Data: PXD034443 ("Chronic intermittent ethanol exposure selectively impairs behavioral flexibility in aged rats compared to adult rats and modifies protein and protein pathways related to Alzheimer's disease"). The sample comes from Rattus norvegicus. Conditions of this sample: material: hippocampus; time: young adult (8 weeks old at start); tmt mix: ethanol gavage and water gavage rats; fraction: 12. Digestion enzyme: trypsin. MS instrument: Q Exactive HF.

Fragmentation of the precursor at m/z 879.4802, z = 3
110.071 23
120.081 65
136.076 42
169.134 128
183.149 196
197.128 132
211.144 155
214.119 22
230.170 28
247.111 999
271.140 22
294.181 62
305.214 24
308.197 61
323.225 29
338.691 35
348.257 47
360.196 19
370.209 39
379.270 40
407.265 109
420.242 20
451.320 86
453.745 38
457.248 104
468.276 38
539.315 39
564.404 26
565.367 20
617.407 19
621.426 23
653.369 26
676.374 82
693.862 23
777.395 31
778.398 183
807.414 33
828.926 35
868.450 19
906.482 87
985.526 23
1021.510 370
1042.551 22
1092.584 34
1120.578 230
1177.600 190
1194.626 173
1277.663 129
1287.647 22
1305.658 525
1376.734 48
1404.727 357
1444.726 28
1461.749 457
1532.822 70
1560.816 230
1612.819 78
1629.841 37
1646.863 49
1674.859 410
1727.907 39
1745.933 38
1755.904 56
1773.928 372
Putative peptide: [TMTpro]-YAHMVDVGQVGVNVPIPVPLPM
Posterior probability: 0.99
Modified residues: a TMTpro tag on the N-terminus; Intensity explained: 86%; Backbone bonds with an ion: 18 of 21; Protein: Methylmalonate-semialdehyde/malonate-semialdehyde dehydrogenase [acylating], mitochondrial (Aldh6a1, Q02253)
Marked peaks: 247.111 -> y2, 1305.658 -> b9, 1461.749 -> b11, 1674.859 -> b13, 1773.928 -> b14, 1021.510 -> b6, 1404.727 -> b10, 1560.816 -> b12, 1120.578 -> b7, 183.149 -> internal-PI-28, 1177.600 -> b8, 211.144 -> internal-PI, 197.128 -> internal-VP, 1277.663 -> a9, 169.134 -> internal-VP-28, 407.265 -> internal-VPIP, 457.248 -> y4, 906.482 -> b5, 676.374 -> b3, 1532.822 -> a12, 294.181 -> internal-PVP, 308.197 -> internal-PIP, 1755.904 -> b14-18, 1646.863 -> a13, 1376.734 -> a10, 136.076 -> Y immonium, 539.315 -> b2, 370.209 -> internal-VGVN, 453.745 -> b5^2+, 468.276 -> b1, 1745.933 -> a14, 828.926 -> b13-18^2+, 338.691 -> b3^2+, 1092.584 -> a7, 807.414 -> b4, 1444.726 -> b11-17, 653.369 -> y6, 305.214 -> tag ion, 693.862 -> b10-18^2+, 110.071 -> H immonium, 1287.647 -> b9-18, 271.140 -> internal-GVN, 214.119 -> internal-VN, 360.196 -> y3, 617.407 -> internal-PIPVPL